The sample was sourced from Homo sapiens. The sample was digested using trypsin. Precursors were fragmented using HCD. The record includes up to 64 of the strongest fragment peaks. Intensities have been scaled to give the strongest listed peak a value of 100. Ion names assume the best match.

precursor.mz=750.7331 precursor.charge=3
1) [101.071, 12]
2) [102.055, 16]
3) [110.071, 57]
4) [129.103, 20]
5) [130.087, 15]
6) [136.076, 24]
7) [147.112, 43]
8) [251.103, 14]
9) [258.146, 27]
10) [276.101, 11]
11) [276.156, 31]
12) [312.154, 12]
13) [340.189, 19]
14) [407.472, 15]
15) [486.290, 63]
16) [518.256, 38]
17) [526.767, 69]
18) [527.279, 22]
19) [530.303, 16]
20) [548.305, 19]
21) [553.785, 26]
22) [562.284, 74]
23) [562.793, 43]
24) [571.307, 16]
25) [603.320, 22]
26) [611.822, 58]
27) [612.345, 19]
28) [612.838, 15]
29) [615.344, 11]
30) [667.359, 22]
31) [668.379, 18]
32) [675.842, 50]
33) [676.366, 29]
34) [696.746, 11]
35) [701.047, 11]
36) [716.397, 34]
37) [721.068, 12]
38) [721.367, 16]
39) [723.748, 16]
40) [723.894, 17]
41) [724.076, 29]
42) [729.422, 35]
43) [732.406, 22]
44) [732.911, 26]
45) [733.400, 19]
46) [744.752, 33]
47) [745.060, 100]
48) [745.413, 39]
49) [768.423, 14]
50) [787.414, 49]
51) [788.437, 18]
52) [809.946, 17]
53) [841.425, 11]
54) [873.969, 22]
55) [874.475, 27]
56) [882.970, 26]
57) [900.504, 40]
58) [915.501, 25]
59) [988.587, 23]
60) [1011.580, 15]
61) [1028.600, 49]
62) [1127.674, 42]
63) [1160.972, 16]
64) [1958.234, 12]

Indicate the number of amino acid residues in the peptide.
Residue count: 19.

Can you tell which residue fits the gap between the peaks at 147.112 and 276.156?
Delta = 129.044; match: glutamate (E) (residue mass 129.043).

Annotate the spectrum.
147.112 y1+, 276.156 y2+, 486.290 y4+, 615.344 y5+, 900.504 y8+, 668.379 y12++, 276.101 b2+, 787.414 b6+, 526.767 b8++, 562.284 b9++, 611.822 b10++, 675.842 b11++, 732.406 b12++, 882.970 b15++, 129.103 y1-H2O+, 130.087 y1-NH3+, 258.146 y2-H2O+, 518.256 b8-NH3++, 553.785 b9-NH3++, 723.894 b12-NH3++, 101.071 a1+, 745.060 parent-NH3+++, 340.189 internal EPL, 102.055 imm(E), 110.071 imm(H), 732.911 b12++ isotope

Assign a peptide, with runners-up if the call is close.
  QM(+15.99)LERIQHAVQLATEPLEK, probability 99%